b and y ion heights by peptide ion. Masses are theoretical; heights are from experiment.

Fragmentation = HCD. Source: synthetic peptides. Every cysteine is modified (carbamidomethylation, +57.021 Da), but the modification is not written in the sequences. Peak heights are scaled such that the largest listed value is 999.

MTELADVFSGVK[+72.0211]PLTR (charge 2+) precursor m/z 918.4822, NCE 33
175.119 999 y1
233.095 92 b2
362.138 154 b3
486.303 474 y4
686.420 242 y5
802.438 249 y14++
842.509 228 y7
929.541 409 y8
1076.610 906 y9
1175.678 203 y10
1290.705 214 y11
1361.742 210 y12
1447.714 101 b13

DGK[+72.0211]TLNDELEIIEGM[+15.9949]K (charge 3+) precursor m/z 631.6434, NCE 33
147.113 391 y1
294.148 146 y2
297.152 114 y5++
351.170 772 y3
351.177 772 b6++
373.172 832 b3
408.690 52 b7++
418.215 55 y7++
474.219 404 b4
480.212 708 y4
587.304 178 b5
593.296 999 y5
701.346 110 b6
706.380 859 y6
816.373 161 b7
835.423 562 y7
945.416 353 b8
948.507 233 y8
1058.500 103 b9
1187.543 87 b10

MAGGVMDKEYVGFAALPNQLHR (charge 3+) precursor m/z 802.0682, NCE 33
175.119 676 y1
312.178 88 y2
382.712 216 y6++
439.254 60 y7++
667.363 100 y5
764.416 999 y6
877.500 238 y7
948.537 229 y8
1019.574 187 y9
1166.643 61 y10
1223.664 335 y11
1322.733 104 y12
1485.796 66 y13

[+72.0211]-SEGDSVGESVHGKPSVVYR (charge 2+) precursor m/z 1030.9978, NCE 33
175.119 320 y1
338.182 85 y2
461.151 170 b4
521.793 213 y9++
536.319 83 y4
548.183 213 b5
614.844 106 y11++
707.875 140 y13++
720.404 999 y6
800.926 116 y15++
848.499 117 y7
886.950 122 y17++
905.520 759 y8
1042.579 684 y9
1141.648 163 y10
1156.475 147 b11
1228.680 244 y11
1341.592 285 b13
1414.744 350 y13

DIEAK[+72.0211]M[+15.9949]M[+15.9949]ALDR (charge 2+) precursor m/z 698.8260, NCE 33
175.119 677 y1
229.118 999 b2
290.146 549 y2
358.161 561 b3
384.673 69 y6++
403.230 407 y3
429.198 136 b4
474.267 473 y4
484.731 307 y7++
520.249 118 y8++
621.302 499 y5
629.314 70 b5
768.338 877 y6
776.349 14 b6
923.385 31 b7
968.454 383 y7
1039.491 539 y8
1168.534 449 y9

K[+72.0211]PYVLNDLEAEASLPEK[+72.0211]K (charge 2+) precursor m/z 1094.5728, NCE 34
147.113 73 y1
298.176 177 b2
347.229 420 y2
461.239 661 b3
476.271 54 y3
560.308 225 b4
572.798 29 b9++
573.324 999 y4
608.316 32 b10++
673.392 52 b5
686.408 96 y5
773.440 142 y6
787.435 48 b6
844.477 120 y7
902.462 83 b7
973.520 61 y8
1015.546 35 b8
1044.557 148 y9
1144.589 50 b9
1173.600 91 y10
1215.626 24 b10
1286.684 76 y11
1401.711 59 y12
1415.705 24 b12
1515.754 97 y13
1628.838 103 y14
1727.906 31 y15
1890.969 27 y16

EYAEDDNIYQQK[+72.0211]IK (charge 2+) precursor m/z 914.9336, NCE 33
147.113 328 y1
260.197 191 y2
293.113 357 b2
364.150 171 b3
460.313 471 y3
588.372 270 y4
716.430 427 y5
879.493 999 y6
992.578 168 y7
1106.620 150 y8
1221.647 158 y9
1336.674 260 y10
1465.717 145 y11
1536.754 119 y12